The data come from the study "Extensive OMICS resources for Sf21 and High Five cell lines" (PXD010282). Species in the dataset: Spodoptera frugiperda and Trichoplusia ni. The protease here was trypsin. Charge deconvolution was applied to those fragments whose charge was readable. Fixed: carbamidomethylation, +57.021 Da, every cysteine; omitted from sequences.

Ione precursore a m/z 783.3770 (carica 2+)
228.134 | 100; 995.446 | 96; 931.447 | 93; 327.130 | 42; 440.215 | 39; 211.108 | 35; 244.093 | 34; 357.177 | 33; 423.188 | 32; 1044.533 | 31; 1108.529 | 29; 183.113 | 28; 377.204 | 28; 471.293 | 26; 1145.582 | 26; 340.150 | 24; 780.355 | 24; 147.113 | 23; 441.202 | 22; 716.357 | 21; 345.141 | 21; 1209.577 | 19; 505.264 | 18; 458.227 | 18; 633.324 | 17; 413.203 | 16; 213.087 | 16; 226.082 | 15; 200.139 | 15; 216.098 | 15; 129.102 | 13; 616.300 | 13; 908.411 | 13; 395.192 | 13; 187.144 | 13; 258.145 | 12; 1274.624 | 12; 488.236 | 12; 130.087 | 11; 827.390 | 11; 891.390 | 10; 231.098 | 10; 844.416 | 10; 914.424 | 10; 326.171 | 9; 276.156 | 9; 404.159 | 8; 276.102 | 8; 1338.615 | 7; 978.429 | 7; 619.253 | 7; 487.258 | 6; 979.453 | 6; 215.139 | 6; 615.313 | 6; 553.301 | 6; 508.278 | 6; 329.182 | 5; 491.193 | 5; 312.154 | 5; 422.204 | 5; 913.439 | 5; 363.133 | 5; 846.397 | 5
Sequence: LNETISQM[Oxidation]QQTEK
Reliability: confident
Modifications: oxidation on M8
Explained intensity: 84%
Cleavages seen: 11 of 12
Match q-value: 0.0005
Residues whose order the peaks leave open: L1-N2
Assignments:
228.134 | 100 = b(2); 995.446 | 96 = y(8); 931.447 | 93 = y(8)-CH4SO; 327.130 | 42 = int. NET-H2O; 440.215 | 39 = b(4)-H2O; 211.108 | 35 = b(2)-NH3; 244.093 | 34 = int. NE; 357.177 | 33 = b(3); 423.188 | 32 = unknown; 1044.533 | 31 = y(9)-CH4SO; 1108.529 | 29 = y(9); 183.113 | 28 = unknown; 377.204 | 28 = y(3); 471.293 | 26 = unknown; 1145.582 | 26 = y(10)-CH4SO; 340.150 | 24 = b(3)-NH3; 780.355 | 24 = y(6); 147.113 | 23 = y(1); 441.202 | 22 = b(4)-NH3; 716.357 | 21 = y(6)-CH4SO; 345.141 | 21 = int. NET; 1209.577 | 19 = y(10); 505.264 | 18 = y(4); 458.227 | 18 = b(4); 633.324 | 17 = y(5); 413.203 | 16 = unknown; 213.087 | 16 = int. ET-H2O; 226.082 | 15 = int. NE-H2O; 200.139 | 15 = a(2); 216.098 | 15 = int. SQ; 129.102 | 13 = y(1)-H2O; 616.300 | 13 = y(5)-NH3; 908.411 | 13 = y(7); 395.192 | 13 = unknown; 187.144 | 13 = int. TI-CO; 258.145 | 12 = y(2)-H2O; 1274.624 | 12 = y(11)-CH4SO; 488.236 | 12 = y(4)-NH3; 130.087 | 11 = y(1)-NH3; 827.390 | 11 = unknown; 891.390 | 10 = y(7)-NH3; 231.098 | 10 = int. ET; 844.416 | 10 = y(7)-CH4SO; 914.424 | 10 = unknown; 326.171 | 9 = unknown; 276.156 | 9 = y(2); 404.159 | 8 = int. QM[Oxidation]Q; 276.102 | 8 = int. QM[Oxidation]; 1338.615 | 7 = y(11); 978.429 | 7 = unknown; 619.253 | 7 = unknown; 487.258 | 6 = unknown; 979.453 | 6 = unknown; 215.139 | 6 = int. TI; 615.313 | 6 = y(5)-H2O; 553.301 | 6 = b(5)-H2O; 508.278 | 6 = unknown; 329.182 | 5 = a(3); 491.193 | 5 = int. SQM[Oxidation]Q; 312.154 | 5 = unknown; 422.204 | 5 = unknown; 913.439 | 5 = unknown; 363.133 | 5 = int. SQM[Oxidation]; 846.397 | 5 = unknown